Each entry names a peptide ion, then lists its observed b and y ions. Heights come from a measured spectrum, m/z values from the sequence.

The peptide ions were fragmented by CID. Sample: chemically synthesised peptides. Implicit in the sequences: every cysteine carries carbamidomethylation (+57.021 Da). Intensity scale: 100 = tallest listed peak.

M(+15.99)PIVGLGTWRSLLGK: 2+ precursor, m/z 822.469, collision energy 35
[317.218,8] [y3]
[358.180,25] [b3]
[457.248,17] [b4]
[517.334,8] [y5]
[594.348,8] [y11++]
[627.353,17] [b6]
[643.883,42] [y12++]
[664.363,17] [b12++]
[673.436,17] [y6]
[684.375,8] [b7]
[700.425,42] [y13++]
[720.905,25] [b13++]
[748.951,17] [y14++]
[749.416,25] [b14++]
[785.423,17] [b8]
[859.515,17] [y7]
[960.562,25] [y8]
[1017.584,67] [y9]
[1127.603,8] [b10]
[1130.668,17] [y10]
[1187.690,100] [y11]
[1286.758,50] [y12]
[1327.719,17] [b12]
[1440.803,25] [b13]
[1497.825,8] [b14]

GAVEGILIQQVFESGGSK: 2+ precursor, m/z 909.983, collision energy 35
[291.166,2] [y3]
[348.188,8] [y4]
[357.177,2] [b4]
[414.198,2] [b5]
[435.220,26] [y5]
[469.733,2] [y9++]
[527.282,17] [b6]
[533.762,2] [y10++]
[564.262,28] [y6]
[590.304,1] [y11++]
[640.366,41] [b7]
[646.846,2] [y12++]
[703.388,2] [y13++]
[711.331,55] [y7]
[731.899,4] [y14++]
[753.451,62] [b8]
[796.420,18] [y15++]
[810.399,36] [y8]
[845.954,12] [y16++]
[881.509,42] [b9]
[938.458,49] [y9]
[1009.568,21] [b10]
[1066.516,100] [y10]
[1108.636,51] [b11]
[1179.600,74] [y11]
[1255.704,27] [b12]
[1292.684,74] [y12]
[1384.747,36] [b13]
[1405.769,7] [y13]
[1462.790,15] [y14]
[1471.779,12] [b14]
[1528.801,5] [b15]
[1585.822,4] [b16]
[1591.833,1] [y15]
[1672.854,6] [b17]

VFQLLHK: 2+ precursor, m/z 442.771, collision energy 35
[147.113,8] [y1]
[247.144,27] [b2]
[284.172,10] [y2]
[319.703,6] [y5++]
[375.203,16] [b3]
[393.237,59] [y6++]
[397.256,14] [y3]
[488.287,7] [b4]
[510.340,31] [y4]
[601.371,5] [b5]
[638.398,100] [y5]
[738.430,24] [b6]
[785.467,17] [y6]

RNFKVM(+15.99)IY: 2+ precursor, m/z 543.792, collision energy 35
[182.081,5] [y1]
[295.165,16] [y2]
[396.713,21] [b6++]
[418.220,21] [b3]
[442.201,11] [y3]
[453.255,100] [b7++]
[645.383,53] [b5]
[792.419,26] [b6]

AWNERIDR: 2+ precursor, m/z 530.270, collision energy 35
[175.119,35] [y1]
[258.124,12] [b2]
[280.169,14] [y4++]
[290.146,3] [y2]
[344.690,2] [y5++]
[372.167,3] [b3]
[385.701,5] [b6++]
[401.712,4] [y6++]
[403.230,9] [y3]
[494.752,4] [y7++]
[501.209,8] [b4]
[559.331,4] [y4]
[657.310,6] [b5]
[770.394,4] [b6]
[802.417,3] [y6]
[885.421,100] [b7]